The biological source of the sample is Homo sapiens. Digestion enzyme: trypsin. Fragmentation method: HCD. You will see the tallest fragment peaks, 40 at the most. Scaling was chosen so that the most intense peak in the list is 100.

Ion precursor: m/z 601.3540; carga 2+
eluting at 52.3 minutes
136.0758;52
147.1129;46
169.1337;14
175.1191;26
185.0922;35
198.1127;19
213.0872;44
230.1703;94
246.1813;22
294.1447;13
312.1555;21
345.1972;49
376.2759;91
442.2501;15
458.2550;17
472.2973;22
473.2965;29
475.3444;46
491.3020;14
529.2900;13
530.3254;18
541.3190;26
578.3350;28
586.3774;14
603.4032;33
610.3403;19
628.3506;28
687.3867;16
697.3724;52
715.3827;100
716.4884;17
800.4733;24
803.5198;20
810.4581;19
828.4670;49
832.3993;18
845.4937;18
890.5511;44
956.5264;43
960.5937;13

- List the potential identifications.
  DPVSSLQVK[+229.1629]
Estimated probability: 0.99
Next best: none in contention

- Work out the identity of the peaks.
  230.1703 whole tag, 376.2759 y1, 475.3444 y2, 890.5511 y6, 213.0872 b2, 185.0922 a2, 603.4032 y3, 312.1555 b3, 803.5198 y5, 716.4884 y4, 586.3774 y3-17, 294.1447 b3-18

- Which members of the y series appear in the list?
  y1, y2, y3, y4, y5 and y6.